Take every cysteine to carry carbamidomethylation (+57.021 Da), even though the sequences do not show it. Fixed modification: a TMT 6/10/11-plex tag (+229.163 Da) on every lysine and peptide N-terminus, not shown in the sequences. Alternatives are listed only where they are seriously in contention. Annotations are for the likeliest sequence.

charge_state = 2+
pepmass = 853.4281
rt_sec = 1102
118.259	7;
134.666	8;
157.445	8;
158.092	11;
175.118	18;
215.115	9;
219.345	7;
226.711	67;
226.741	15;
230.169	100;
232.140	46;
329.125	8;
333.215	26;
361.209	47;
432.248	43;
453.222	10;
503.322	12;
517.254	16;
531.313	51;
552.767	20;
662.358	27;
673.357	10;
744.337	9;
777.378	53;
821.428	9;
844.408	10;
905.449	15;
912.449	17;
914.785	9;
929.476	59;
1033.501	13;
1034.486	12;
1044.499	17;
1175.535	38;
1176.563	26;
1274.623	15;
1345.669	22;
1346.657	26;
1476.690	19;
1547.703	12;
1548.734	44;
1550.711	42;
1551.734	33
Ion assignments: 175.118 y(1)+, 232.140 y(2)+, 673.357 y(7)+, 929.476 y(9)+, 1044.499 y(10)+, 361.209 b(1)+, 432.248 b(2)+, 531.313 b(3)+, 662.358 b(4)+, 777.378 b(5)+, 905.449 b(6)+, 1033.501 b(7)+, 1274.623 b(10)+, 1345.669 b(11)+, 158.092 y(1)-NH3+, 215.115 y(2)-NH3+, 912.449 y(9)-NH3+, 333.215 a(1)+, 503.322 a(3)+, 844.408 precursor-H2O++, 230.169 tag ion, 1346.657 b(11)+ iso1
Shortlist:
- MAVMDQQAAVAEGR (near certain, 99%)
Modified residues: only the fixed ones | Formula: C67[13C]4H121N20[15N]O23S2 | Calculated mass: 1704.8490 Da | Residues the ladder does not order: A8-V10

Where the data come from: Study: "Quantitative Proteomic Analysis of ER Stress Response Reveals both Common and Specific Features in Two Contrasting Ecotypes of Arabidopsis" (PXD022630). Sample: Arabidopsis thaliana. Sample details: material: whole seedlings. Digestion enzyme: trypsin. Setup: Q Exactive, HCD.